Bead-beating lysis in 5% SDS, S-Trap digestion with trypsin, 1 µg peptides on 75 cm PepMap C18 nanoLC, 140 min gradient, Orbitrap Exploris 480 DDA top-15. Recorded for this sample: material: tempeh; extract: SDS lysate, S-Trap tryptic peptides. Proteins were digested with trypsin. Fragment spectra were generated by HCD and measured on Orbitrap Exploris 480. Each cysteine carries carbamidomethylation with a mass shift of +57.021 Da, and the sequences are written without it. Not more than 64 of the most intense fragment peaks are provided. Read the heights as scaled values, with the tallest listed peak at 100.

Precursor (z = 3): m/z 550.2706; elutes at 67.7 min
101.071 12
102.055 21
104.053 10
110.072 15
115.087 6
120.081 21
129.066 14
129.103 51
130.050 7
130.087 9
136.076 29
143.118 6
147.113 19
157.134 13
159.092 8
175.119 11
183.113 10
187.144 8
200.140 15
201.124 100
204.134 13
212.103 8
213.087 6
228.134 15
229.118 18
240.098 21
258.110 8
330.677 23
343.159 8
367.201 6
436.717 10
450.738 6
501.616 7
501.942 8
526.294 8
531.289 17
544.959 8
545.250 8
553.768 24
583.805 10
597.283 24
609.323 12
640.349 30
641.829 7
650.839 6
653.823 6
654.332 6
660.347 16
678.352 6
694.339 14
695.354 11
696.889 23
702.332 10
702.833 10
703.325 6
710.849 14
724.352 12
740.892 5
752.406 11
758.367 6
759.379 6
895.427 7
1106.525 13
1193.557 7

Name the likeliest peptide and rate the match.
DLNLSPNHYDLYGK
Posterior probability: 99%

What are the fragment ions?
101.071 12 none
102.055 21 none
104.053 10 none
110.072 15 immonium H
115.087 6 none
120.081 21 none
129.066 14 none
129.103 51 y1-H2O
130.050 7 none
130.087 9 y1-NH3
136.076 29 immonium Y
143.118 6 none
147.113 19 y1
157.134 13 none
159.092 8 none
175.119 11 none
183.113 10 none
187.144 8 none
200.140 15 none
201.124 100 a2
204.134 13 y2
212.103 8 none
213.087 6 none
228.134 15 none
229.118 18 b2
240.098 21 none
258.110 8 none
330.677 23 none
343.159 8 b3
367.201 6 y3
436.717 10 none
450.738 6 none
501.616 7 none
501.942 8 none
526.294 8 none
531.289 17 none
544.959 8 none
545.250 8 y9-NH3++
553.768 24 y9++
583.805 10 none
597.283 24 y10++
609.323 12 none
640.349 30 none
641.829 7 none
650.839 6 none
653.823 6 y11++
654.332 6 none
660.347 16 none
678.352 6 none
694.339 14 none
695.354 11 none
696.889 23 none
702.332 10 y12-NH3++
702.833 10 y12-NH3++ M+1
703.325 6 none
710.849 14 y12++
724.352 12 none
740.892 5 none
752.406 11 none
758.367 6 y6
759.379 6 none
895.427 7 y7
1106.525 13 y9
1193.557 7 y10

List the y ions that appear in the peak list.
y1, y2, y3, y6, y7, y9, y10, y11 and y12.

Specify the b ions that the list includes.
b2 and b3.

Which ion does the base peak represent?
The ion a2 gives the peak at m/z 201.124; it corresponds to the first 2 residues (DL), charge 1+, minus CO.

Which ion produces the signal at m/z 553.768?
That's y9++ at m/z 553.768, in other words the last 9 residues (PNHYDLYGK), charge 2+.